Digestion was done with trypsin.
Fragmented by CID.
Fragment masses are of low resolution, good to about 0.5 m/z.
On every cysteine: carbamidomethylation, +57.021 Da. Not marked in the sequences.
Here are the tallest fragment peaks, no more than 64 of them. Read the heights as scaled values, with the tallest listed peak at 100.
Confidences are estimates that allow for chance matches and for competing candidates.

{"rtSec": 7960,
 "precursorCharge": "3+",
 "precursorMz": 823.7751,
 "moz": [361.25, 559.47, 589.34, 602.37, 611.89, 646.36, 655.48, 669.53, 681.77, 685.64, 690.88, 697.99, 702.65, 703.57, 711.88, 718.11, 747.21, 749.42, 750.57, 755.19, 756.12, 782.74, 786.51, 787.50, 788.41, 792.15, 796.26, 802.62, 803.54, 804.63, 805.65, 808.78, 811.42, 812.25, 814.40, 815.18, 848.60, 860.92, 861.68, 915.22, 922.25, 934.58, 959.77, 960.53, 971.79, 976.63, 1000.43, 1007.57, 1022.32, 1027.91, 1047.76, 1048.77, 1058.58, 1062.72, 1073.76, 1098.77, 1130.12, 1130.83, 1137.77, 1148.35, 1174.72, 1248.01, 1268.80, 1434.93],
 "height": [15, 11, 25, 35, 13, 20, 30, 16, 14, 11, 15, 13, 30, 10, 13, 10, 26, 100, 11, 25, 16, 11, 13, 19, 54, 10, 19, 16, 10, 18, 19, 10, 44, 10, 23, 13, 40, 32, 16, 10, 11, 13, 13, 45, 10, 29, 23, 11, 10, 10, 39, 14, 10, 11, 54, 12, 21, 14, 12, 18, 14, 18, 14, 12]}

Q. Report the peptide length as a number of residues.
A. The peptide has 23 residues.

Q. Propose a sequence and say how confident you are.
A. IPIFGVCLGHQSIAQVFGGDVVR (firm, 99%)

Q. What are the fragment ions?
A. 602.37 -> y6, 611.89 -> b11^2, 655.48 -> b12^2, 711.88 -> b13^2, 749.42 -> y7, 750.57 -> y7 13C, 786.51 -> y22^3, 787.50 -> b7, 802.62 -> b15-18^2, 811.42 -> b15^2, 848.60 -> y8, 860.92 -> b16^2, 922.25 -> y17^2, 934.58 -> b17^2, 971.79 -> y18^2, 976.63 -> y9, 1000.43 -> y19^2, 1047.76 -> y10, 1048.77 -> y10 13C, 1073.76 -> y20^2, 1098.77 -> b21^2, 1130.12 -> y21^2, 1148.35 -> b22^2